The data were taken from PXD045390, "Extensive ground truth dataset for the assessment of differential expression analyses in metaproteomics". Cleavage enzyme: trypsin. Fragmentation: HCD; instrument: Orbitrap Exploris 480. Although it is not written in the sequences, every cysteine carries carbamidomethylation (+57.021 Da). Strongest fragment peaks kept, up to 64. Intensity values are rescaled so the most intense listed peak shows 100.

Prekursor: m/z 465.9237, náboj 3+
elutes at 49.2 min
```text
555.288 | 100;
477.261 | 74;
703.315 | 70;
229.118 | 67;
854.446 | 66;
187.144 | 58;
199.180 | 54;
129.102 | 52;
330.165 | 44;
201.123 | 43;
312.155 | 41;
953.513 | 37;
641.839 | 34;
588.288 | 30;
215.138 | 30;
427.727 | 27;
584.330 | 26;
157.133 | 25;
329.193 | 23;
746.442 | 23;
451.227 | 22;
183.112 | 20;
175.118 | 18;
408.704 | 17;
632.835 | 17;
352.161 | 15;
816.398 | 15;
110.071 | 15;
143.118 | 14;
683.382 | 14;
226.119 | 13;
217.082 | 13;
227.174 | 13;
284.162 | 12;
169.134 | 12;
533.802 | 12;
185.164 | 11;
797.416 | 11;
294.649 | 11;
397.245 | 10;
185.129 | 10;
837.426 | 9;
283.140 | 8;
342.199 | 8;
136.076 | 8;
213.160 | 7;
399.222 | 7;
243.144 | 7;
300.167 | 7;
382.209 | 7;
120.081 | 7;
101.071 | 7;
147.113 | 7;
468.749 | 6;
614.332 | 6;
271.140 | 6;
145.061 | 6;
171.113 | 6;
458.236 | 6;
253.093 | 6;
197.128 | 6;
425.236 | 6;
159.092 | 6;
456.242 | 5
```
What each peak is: y1+ 175.118, internal IV-CO 185.164, internal TI-CO 187.144, internal TI-H2O 197.128, a2+ 201.123, internal IV 213.160, internal TI 215.138, internal DT 217.082, b2+ 229.118, internal NK 243.144, internal VGN 271.140, internal GNK 300.167, b3-H2O+ 312.155, y3+ 329.193, b3+ 330.165, b4-H2O+ 425.236, y8++ 427.727, y4+ 458.236, y9-NH3++ 468.749, y9++ 477.261, y10++ 533.802, y5+ 555.288, y11++ 584.330, y12-H2O++ 632.835, y12++ 641.839, y6+ 683.382, y8-NH3+ 837.426, y8+ 854.446, y9+ 953.513
Plausible peptides: {"IDTIVGNKPEGPR": 0.99}
Elemental formula: C60H102N18O20
Error: -1.8 ppm
Bonds covered: 10 of 12
Measured neutral mass: 1394.749 Da
Residues whose order the peaks leave open: G6-N7, G11-P12
Likely co-fragmented peptide: LLDHFER [z=2] - b2+ 227.174, b3+ 342.199, y3+ 451.227, y4+ 588.288, y5+ 703.315, y6+ 816.398